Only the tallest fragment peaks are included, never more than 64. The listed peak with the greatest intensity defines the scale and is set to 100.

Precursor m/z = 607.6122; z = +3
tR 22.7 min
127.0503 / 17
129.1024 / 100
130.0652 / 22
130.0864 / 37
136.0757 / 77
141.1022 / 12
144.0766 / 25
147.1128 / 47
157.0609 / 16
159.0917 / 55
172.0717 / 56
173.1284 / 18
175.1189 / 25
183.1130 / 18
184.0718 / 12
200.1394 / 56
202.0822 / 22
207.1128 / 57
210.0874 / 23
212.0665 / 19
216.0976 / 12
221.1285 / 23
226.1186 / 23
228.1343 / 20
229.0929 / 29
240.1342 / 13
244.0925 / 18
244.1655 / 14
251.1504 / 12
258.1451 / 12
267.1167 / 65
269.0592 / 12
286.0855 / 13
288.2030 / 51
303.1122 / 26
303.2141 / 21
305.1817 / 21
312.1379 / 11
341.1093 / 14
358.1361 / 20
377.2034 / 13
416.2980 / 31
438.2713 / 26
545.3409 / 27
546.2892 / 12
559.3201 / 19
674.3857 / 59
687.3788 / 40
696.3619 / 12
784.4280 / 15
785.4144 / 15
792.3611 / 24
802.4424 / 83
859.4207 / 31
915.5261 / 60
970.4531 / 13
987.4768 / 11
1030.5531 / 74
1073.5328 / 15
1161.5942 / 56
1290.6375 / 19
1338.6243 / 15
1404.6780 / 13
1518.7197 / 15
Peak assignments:
147.1128	y1
303.2141	y2
416.2980	y3
545.3409	y4
674.3857	y5
802.4424	y6
915.5261	y7
1030.5531	y8
1161.5942	y9
1290.6375	y10
1404.6780	y11
1518.7197	y12
172.0717	b2
303.1122	b3
129.1024	y1-18
130.0864	y1-17
200.1394	y3-17^2+
784.4280	y6-18
785.4144	y6-17
286.0855	b3-17
144.0766	a2
216.0976	internal NE-28
229.0929	internal NN
244.0925	internal NE
358.1361	internal NNE
Proposed sequence: NGMNNEMDIQEELRK - firm, 99%
Molecular formula: C72H121N23O28S2 | Intensity explained: 50% | Protein's organism: Plasmodium falciparum

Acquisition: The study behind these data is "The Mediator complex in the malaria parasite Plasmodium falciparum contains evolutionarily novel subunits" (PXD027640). The sample comes from Plasmodium falciparum 3D7. Sample conditions: strain: 3D7; genotype: PfMed31 HA-tagged; treatment: bait: PfMed31-HA. Enzymatic digestion was performed using trypsin. Acquisition was done on Q Exactive.